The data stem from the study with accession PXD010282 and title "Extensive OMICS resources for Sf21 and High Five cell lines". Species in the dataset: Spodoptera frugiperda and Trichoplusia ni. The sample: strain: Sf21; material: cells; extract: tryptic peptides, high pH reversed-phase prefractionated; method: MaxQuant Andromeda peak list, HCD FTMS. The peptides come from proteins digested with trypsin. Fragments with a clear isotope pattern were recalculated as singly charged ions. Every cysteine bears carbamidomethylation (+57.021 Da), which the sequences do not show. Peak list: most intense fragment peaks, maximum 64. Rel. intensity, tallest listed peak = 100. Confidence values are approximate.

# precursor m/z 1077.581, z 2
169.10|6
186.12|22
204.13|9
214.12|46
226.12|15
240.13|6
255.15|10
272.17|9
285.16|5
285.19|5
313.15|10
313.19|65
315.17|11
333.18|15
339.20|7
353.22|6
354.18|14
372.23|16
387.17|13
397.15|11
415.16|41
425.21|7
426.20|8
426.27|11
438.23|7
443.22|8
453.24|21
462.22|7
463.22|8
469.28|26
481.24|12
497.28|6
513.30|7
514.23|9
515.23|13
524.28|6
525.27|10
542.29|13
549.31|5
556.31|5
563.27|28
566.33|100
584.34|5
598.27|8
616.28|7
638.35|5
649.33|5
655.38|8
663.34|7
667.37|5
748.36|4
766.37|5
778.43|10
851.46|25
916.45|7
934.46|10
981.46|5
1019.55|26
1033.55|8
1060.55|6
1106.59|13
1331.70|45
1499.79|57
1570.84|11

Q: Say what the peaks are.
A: y3+ (372.23), y4+ (469.28), y5+ (566.33), y8+ (851.46), y10+ (1019.55), y11+ (1106.59), y13+ (1331.70), y15+ (1499.79), y16+ (1570.84), b2+ (214.12), b3+ (313.19), b4+ (426.27), b5+ (513.30), b6+ (584.34), b7+ (655.38), y5-NH3+ (549.31), b7-NH3+ (638.35), a2+ (186.12), a3+ (285.19), int. AP (169.10), int. PQ (226.12), int. AAP (240.13), int. PQS (313.15), int. PAPQS (481.24)

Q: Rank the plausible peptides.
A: NVVISAAPAPQSPAPSTPPPQK
Posterior probability: 99%

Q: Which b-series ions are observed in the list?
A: b2, b3, b4, b5, b6 and b7.

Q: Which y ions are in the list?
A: y3, y4, y5, y8, y10, y11, y13, y15 and y16.

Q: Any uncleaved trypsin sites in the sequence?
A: Zero.

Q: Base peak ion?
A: The peak at m/z 566.33 is assigned to y5+, which represents the last 5 residues (PPPQK), charge 1+.